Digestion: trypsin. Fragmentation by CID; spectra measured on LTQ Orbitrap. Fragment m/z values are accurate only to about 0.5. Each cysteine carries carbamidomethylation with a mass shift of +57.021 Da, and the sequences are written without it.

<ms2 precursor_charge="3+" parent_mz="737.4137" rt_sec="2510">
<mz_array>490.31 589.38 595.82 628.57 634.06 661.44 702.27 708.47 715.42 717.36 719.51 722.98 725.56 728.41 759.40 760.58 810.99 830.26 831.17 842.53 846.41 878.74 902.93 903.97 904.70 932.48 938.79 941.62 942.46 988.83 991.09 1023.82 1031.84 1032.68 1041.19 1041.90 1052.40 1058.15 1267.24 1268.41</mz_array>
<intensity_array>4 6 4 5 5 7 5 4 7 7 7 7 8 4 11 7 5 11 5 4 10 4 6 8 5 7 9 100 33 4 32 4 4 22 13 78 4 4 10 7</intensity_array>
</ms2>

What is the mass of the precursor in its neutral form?
2209.219 Da, calculated as (m/z − 1.00728) × 3.

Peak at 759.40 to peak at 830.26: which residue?
Delta = 70.86; match: alanine (A) (residue mass 71.04).

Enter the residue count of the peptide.
It has 21 residues.

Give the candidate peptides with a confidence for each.
KTVPTTFEFTDIAGIVKGASK - 99%

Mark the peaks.
y5 at 490.31 | y6 at 589.38 | y7 at 702.27 | y8 at 759.40 | y9 at 830.26 | y9 iso1 at 831.17 | y16 2+ at 842.53 | y18 2+ at 941.62 | y19 2+ at 991.09 | b20 2+ or y20-H2O 2+ at 1032.68 | y20 2+ at 1041.90